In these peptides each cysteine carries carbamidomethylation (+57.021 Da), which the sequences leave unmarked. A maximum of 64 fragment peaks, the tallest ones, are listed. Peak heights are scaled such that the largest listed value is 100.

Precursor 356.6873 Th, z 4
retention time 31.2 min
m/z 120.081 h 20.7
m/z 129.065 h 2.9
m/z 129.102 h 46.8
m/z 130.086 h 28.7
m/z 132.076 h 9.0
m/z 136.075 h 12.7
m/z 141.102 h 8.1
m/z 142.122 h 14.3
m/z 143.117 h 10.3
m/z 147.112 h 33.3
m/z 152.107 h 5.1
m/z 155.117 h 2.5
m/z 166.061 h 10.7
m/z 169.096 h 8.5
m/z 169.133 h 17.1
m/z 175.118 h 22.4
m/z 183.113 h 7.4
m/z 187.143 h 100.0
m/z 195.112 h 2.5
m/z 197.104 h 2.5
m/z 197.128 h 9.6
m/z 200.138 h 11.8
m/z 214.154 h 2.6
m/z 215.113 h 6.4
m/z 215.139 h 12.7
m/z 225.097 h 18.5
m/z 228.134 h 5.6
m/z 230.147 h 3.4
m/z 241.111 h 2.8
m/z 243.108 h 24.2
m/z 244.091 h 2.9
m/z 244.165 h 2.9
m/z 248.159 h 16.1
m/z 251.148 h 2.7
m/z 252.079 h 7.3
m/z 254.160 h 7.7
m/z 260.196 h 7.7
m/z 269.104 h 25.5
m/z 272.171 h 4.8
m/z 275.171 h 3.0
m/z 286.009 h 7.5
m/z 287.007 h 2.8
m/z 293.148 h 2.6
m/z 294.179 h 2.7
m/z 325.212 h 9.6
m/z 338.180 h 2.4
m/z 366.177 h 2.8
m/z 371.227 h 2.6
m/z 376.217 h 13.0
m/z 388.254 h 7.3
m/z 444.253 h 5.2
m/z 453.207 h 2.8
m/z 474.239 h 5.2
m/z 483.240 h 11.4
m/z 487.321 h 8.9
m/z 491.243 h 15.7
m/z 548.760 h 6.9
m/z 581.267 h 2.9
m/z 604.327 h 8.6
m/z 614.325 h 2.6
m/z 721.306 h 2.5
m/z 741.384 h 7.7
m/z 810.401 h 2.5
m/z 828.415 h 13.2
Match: LTIMHSHIN[Deamidated]GATK, probability 0.99
Modifications: deamidation on N9
Species: Mus musculus
Neutral mass: 1422.720 Da
Peaks accounted for: {"187.143": "a2", "129.102": "y1-H2O", "147.112": "y1", "130.086": "y1-NH3", "269.104": "internal MH", "225.097": "internal HS", "248.159": "y2", "491.243": "y5", "828.415": "y8", "376.217": "y4", "215.139": "b2", "483.240": "y9^2", "197.128": "b2-H2O", "604.327": "y6", "741.384": "y7", "548.760": "y10^2", "474.239": "y9-H2O^2", "230.147": "y2-H2O", "129.065": "internal GA", "244.091": "internal N[Deamidated]GA", "366.177": "y10^3", "241.111": "internal MH-CO", "453.207": "internal SHIN[Deamidated]", "251.148": "internal HI", "810.401": "y8-H2O", "197.104": "internal HS-CO", "338.180": "internal SHI"}

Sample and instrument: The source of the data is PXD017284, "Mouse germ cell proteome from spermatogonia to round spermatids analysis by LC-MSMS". Derived from Mus musculus. Sample details: material: male germ cells; fraction: fraction 3. Digest: trypsin. These are HCD spectra acquired on Q Exactive HF.